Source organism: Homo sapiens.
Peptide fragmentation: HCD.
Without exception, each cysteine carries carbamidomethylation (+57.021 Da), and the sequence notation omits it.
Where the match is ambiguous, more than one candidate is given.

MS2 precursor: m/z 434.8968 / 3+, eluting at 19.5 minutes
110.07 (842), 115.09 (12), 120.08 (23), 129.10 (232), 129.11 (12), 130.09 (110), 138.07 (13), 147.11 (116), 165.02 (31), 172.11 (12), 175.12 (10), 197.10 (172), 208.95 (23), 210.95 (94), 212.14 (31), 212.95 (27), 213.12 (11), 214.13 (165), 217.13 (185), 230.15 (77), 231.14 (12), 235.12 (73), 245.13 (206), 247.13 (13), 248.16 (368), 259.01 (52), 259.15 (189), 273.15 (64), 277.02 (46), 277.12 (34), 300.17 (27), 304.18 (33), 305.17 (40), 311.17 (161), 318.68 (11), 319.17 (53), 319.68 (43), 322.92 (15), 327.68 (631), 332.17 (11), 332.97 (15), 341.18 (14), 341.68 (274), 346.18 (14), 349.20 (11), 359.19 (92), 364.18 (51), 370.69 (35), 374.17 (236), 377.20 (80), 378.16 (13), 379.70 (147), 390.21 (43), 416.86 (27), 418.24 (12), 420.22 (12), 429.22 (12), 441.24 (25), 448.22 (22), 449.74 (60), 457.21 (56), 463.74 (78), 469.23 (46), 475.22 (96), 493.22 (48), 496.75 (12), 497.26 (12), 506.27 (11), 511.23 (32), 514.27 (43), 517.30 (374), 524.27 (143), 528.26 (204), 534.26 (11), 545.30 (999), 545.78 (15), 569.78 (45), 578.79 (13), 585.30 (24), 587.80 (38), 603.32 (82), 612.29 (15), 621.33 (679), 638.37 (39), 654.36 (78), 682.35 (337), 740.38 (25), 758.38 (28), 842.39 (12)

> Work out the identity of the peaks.
110.07 → H immonium
120.08 → F immonium
129.10 → y1-H2O+
130.09 → y1-NH3+
147.11 → y1+
197.10 → b2-NH3+
214.13 → b2+
217.13 → int(PF-CO)
230.15 → y2-H2O+
231.14 → y2-NH3+
235.12 → int(PH)
245.13 → int(PF)
248.16 → y2+
273.15 → b5++
277.12 → int(FE)
311.17 → y5++
332.17 → int(PPH)
341.68 → b6++
359.19 → y3-H2O+
370.69 → y6-H2O++
374.17 → int(PFE)
377.20 → y3+
378.16 → int(FET)
379.70 → y6++
390.21 → b7++
429.22 → prec-NH3+++
448.22 → y7++
463.74 → b8++
469.23 → int(PPHH)
475.22 → int(PFET)
496.75 → y8++
506.27 → y4-H2O+
511.23 → int(HPFE)
517.30 → a5+
524.27 → y4+
528.26 → b9++
545.30 → b5+
569.78 → b10-H2O++
578.79 → b10++
603.32 → y5-H2O+
621.33 → y5+
654.36 → a6+
682.35 → b6+
740.38 → y6-H2O+
758.38 → y6+

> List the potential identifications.
GRPPHHPFETK (99%)

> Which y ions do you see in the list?
y1, y2, y3, y4, y5, y6, y7 and y8.

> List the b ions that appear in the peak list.
b2, b5, b6, b7, b8, b9 and b10.

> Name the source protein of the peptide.
Sclerostin (SOST, Q9BQB4), residues 63 to 73.